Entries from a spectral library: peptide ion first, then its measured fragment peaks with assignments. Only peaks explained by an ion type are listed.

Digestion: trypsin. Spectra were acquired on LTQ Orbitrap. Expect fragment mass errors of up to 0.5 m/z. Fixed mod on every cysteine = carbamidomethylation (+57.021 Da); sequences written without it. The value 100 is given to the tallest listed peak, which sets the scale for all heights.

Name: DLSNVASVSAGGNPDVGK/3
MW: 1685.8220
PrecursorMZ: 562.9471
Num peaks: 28
201.07 9 a2
204.18 6 y2
229.08 5 b2
303.35 5 y3
372.14 9 y8^2
407.89 4 y9^2
428.29 10 b9-H2O^2
429.97 12 b4
451.29 24 y10^2
472.97 22 b10^2
544.47 24 y12^2
578.24 9 b13-H2O^2 or b13-NH3^2
579.97 11 y13^2
583.32 5 b6-NH3
600.22 17 b6
629.50 36 y14^2 or y6
669.31 14 b7-H2O or y7-NH3
686.36 43 y7
730.12 64 y16^2
742.39 29 b16^2
743.40 100 y8
744.48 20 y8 isotope
786.13 22 b8 or y17^2
814.39 11 y9
815.48 5 y9 isotope
873.42 7 b9
901.49 4 y10
944.43 6 b10
Confidence in the match: confident

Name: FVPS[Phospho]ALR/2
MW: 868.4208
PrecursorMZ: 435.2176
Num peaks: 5
219.17 19 a2
247.13 26 b2
312.31 52 y5^2
525.36 13 y5-H3PO4
623.26 100 y5
Confidence in the match: confident